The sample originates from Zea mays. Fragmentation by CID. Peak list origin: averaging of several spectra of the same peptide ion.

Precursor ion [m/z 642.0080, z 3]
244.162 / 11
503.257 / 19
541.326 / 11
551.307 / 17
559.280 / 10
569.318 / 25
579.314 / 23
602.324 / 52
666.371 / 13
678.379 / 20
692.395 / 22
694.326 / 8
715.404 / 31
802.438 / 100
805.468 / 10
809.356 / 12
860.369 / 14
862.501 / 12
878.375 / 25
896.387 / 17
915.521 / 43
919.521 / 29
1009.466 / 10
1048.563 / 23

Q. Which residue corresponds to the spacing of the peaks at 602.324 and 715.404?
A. The distance between the peaks is 113.080, which fits the residue mass of leucine or isoleucine (L/I), 113.084.

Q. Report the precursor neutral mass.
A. With 1.00728 as the proton mass, (m/z − 1.00728) × 3 = 1923.002 Da.

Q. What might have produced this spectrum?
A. TSTLSGFDSLLSIVQMPK
Reliability: confident

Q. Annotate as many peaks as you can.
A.
- y2, 244.162
- y4, 503.257
- y5, 602.324
- y6, 715.404
- y7, 802.438
- y8, 915.521
- y16+++, 579.314
- b7, 694.326
- b8, 809.356
- b9, 896.387
- b10, 1009.466
- b9-H2O, 878.375